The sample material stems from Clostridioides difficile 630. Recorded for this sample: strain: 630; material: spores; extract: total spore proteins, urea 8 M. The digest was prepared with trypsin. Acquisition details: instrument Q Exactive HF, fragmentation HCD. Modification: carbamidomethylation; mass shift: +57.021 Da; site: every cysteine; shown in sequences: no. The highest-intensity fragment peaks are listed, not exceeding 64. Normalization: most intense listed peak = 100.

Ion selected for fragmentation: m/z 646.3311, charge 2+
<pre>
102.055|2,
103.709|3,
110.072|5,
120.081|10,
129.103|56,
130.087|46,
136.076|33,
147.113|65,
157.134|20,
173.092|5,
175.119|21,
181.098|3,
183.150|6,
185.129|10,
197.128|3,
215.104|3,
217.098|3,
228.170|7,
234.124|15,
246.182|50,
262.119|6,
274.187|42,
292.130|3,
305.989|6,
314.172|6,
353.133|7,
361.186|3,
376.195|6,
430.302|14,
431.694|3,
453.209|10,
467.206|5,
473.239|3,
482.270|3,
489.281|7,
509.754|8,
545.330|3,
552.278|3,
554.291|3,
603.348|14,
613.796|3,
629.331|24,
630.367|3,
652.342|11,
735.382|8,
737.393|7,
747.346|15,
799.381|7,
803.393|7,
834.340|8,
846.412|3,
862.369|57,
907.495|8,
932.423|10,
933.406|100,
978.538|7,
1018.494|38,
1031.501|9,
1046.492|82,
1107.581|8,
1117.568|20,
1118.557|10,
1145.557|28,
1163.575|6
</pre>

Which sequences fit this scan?
VGGDRFDDAIVK
P(correct): 90%
Next best: -

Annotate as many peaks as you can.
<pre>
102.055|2 [n/a],
103.709|3 [n/a],
110.072|5 [n/a],
120.081|10 [imm F],
129.103|56 [a2],
130.087|46 [y1-NH3],
136.076|33 [n/a],
147.113|65 [y1],
157.134|20 [int AI-CO],
173.092|5 [n/a],
175.119|21 [n/a],
181.098|3 [n/a],
183.150|6 [n/a],
185.129|10 [int AI],
197.128|3 [n/a],
215.104|3 [n/a],
217.098|3 [n/a],
228.170|7 [y2-H2O],
234.124|15 [n/a],
246.182|50 [y2],
262.119|6 [n/a],
274.187|42 [n/a],
292.130|3 [n/a],
305.989|6 [n/a],
314.172|6 [n/a],
353.133|7 [n/a],
361.186|3 [n/a],
376.195|6 [n/a],
430.302|14 [y4],
431.694|3 [b8++],
453.209|10 [n/a],
467.206|5 [b9++],
473.239|3 [n/a],
482.270|3 [y8++],
489.281|7 [n/a],
509.754|8 [n/a],
545.330|3 [y5],
552.278|3 [n/a],
554.291|3 [n/a],
603.348|14 [n/a],
613.796|3 [n/a],
629.331|24 [n/a],
630.367|3 [n/a],
652.342|11 [n/a],
735.382|8 [n/a],
737.393|7 [n/a],
747.346|15 [b7],
799.381|7 [n/a],
803.393|7 [n/a],
834.340|8 [n/a],
846.412|3 [n/a],
862.369|57 [b8],
907.495|8 [n/a],
932.423|10 [n/a],
933.406|100 [b9],
978.538|7 [n/a],
1018.494|38 [a10],
1031.501|9 [n/a],
1046.492|82 [b10],
1107.581|8 [n/a],
1117.568|20 [y10-H2O],
1118.557|10 [y10-NH3],
1145.557|28 [b11],
1163.575|6 [n/a]
</pre>
Looks chimeric with: EAYQM(+15.99)YLNSR [z=2] - y1 175.119, y3 376.195, y4 489.281, y5 652.342, y6 799.381